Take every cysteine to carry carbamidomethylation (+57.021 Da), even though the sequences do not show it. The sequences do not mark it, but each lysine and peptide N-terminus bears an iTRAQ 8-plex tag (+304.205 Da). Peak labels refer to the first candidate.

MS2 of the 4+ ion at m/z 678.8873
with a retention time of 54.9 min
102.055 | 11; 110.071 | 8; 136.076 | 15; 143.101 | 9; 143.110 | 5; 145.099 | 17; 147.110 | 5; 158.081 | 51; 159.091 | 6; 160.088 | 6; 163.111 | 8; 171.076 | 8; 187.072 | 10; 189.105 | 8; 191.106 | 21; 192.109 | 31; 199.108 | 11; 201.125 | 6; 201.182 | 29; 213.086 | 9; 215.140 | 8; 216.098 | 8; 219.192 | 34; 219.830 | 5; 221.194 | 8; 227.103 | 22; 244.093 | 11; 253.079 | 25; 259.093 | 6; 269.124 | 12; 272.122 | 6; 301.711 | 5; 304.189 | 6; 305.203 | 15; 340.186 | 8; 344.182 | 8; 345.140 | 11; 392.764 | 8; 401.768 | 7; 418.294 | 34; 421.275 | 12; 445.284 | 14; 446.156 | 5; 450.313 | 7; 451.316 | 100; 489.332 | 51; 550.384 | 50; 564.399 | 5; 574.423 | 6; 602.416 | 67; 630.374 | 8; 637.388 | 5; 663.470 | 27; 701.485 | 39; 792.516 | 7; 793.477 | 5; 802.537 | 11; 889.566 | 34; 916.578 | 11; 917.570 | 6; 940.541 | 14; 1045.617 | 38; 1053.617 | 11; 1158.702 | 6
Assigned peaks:
- Imm-E, 102.055
- int(GE), 187.072
- int(PE-CO), 199.108
- int(VT), 201.125
- int(IT), 215.140
- int(TGG), 216.098
- int(PE), 227.103
- int(GGE), 244.093
- int(PEL), 340.186
- int(EIT), 344.182
- int(TGGE), 345.140
- b1, 418.294
- y5++, 445.284
- y1, 451.316
- b2, 489.332
- y2, 550.384
- a3, 574.423
- b3, 602.416
- y3, 663.470
- b4, 701.485
- y4, 792.516
- b5, 802.537
- y5, 889.566
- b7, 916.578
- b8, 1045.617
- b9, 1158.702
Peptide call: LALVTGGEITSTFDNPELVK, 0.99
Monoisotopic mass: 2711.5207 Da | Precursor mass error: -0.2 ppm | Explained intensity: 57% | Bonds covered: 13 of 19 | Residues whose order the peaks leave open: T10-N15

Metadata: The sample under study is from Penaeus vannamei. Cleavage enzyme: trypsin. The instrument was Q Exactive HF.